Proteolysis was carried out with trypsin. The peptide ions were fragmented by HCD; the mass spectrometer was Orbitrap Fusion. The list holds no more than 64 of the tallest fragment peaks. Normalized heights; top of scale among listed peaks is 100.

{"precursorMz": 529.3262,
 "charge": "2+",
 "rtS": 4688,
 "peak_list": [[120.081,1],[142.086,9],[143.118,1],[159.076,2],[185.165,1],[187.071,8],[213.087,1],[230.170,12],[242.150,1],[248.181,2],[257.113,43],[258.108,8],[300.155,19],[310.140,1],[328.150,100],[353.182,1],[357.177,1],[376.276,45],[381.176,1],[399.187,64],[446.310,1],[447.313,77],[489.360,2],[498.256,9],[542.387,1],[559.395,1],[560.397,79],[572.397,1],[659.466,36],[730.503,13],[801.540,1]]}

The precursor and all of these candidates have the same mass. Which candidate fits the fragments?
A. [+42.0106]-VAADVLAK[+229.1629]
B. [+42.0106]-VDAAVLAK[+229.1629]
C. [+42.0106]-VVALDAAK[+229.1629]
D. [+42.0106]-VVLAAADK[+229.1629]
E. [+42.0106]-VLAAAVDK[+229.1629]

[+42.0106]-VDAAVLAK[+229.1629], candidate B. Count of matched b and y ions: 7 for A, 11 for B, 3 for C, 2 for D and 2 for E.

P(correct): 99%
Labelled peaks: b1 142.086 | DA-CO internal 159.076 | DA internal 187.071 | tag ion 230.170 | AAV internal 242.150 | b2 257.113 | DAA internal 258.108 | a3 300.155 | b3-H2O 310.140 | b3 328.150 | DAAV internal 357.177 | y1 376.276 | b4-H2O 381.176 | b4 399.187 | y2 447.313 | b5 498.256 | y3-H2O 542.387 | y3 560.397 | y4 659.466 | y5 730.503 | y6 801.540